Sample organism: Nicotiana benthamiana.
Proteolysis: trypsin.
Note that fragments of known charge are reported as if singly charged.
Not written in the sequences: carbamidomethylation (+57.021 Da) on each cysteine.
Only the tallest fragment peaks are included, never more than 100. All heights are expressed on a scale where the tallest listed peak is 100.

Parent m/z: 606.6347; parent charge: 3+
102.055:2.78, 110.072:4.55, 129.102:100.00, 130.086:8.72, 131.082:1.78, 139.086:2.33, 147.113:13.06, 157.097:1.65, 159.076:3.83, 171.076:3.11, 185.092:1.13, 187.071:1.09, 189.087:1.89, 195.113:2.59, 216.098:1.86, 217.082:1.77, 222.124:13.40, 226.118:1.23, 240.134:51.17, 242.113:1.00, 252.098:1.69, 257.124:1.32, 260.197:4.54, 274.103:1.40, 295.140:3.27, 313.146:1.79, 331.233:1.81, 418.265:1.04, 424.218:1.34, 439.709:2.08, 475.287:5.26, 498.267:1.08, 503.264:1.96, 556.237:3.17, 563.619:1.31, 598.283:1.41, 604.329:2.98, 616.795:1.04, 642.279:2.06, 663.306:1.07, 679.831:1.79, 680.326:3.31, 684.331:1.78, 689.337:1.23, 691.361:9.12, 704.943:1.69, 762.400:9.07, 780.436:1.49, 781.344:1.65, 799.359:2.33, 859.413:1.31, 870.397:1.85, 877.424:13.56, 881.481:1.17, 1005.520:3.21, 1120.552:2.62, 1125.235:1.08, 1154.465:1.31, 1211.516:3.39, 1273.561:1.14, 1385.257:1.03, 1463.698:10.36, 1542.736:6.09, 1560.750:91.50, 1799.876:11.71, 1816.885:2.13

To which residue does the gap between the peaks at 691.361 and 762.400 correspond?
With a residue mass of 71.037, alanine (A) matches the gap of 71.039.

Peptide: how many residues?
Length: 17 residues.

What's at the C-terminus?
Lysine (K).

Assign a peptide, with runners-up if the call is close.
EKPSQQDKDASEGSALK
Reliability: 0.99
Close rivals: none in contention

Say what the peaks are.
* 147.113 = y1 +K
* 260.197 = y2 +L
* 331.233 = y3 +A
* 418.265 = y4 +S
* 475.287 = y5 +G
* 604.329 = y6 +E
* 691.361 = y7 +S
* 762.400 = y8 +A
* 877.424 = y9 +D
* 1005.520 = y10 +K
* 503.264 = y10 2+
* 1120.552 = y11 +D
* 1463.698 = y14 +SQQ
* 1560.750 = y15 +P
* 563.619 = y16 3+ +K
* 129.102 = y1-H2O
* 130.086 = y1-NH3
* 859.413 = y9-H2O
* 679.831 = y13-H2O 2+
* 1542.736 = y15-H2O
* 240.134 = b2-H2O
* 424.218 = b4-H2O
* 663.306 = b12-H2O 2+
* 102.055 = a1
* 131.082 = int(AS-CO)
* 157.097 = int(PS-CO)
* 159.076 = int(AS)
* 185.092 = int(PS)
* 187.071 = int(DA)
* 189.087 = int(SE-CO)
* 216.098 = int(SQ)
* 217.082 = int(SE)
* 257.124 = int(QQ)
* 274.103 = int(DAS)
* 556.237 = int(PSQQD)
* 684.331 = int(PSQQDK)